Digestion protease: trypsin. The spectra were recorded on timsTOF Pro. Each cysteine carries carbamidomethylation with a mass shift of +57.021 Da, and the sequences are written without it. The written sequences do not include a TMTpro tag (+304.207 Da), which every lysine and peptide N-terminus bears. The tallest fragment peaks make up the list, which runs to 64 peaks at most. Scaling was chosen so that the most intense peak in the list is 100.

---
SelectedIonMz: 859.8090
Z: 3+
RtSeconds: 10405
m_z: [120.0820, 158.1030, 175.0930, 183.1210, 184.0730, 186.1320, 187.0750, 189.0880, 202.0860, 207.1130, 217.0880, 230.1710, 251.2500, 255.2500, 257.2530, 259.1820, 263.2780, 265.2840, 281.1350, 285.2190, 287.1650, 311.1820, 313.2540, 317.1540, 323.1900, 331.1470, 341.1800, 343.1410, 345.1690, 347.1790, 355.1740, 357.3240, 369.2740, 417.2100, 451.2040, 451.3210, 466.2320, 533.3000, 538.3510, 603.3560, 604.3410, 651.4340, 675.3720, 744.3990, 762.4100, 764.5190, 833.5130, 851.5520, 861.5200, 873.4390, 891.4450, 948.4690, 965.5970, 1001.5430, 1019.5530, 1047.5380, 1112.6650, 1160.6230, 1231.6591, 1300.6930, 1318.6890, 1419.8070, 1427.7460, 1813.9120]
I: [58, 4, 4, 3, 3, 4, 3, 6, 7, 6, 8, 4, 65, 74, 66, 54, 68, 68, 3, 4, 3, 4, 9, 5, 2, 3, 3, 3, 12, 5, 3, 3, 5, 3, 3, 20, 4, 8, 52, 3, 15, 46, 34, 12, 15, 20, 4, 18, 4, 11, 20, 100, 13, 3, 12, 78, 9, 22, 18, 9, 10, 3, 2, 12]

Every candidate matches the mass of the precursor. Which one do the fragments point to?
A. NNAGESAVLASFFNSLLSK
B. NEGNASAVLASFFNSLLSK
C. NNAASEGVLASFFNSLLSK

Candidate C. Number of matched b and y ions: 15 for A, 13 for B and 18 for C.

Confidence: 99%
What each peak is:
imm F 120.0820
y1 451.3210
b2 533.3000
y2 538.3510
b3 604.3410
y3 651.4340
b4 675.3720
b5-18 744.3990
b5 762.4100
y4 764.5190
y5 851.5520
b6-18 873.4390
b6 891.4450
b7 948.4690
y6 965.5970
b8 1047.5380
y7 1112.6650
b9 1160.6230
b10 1231.6591
b11-18 1300.6930
b11 1318.6890
b15 1813.9120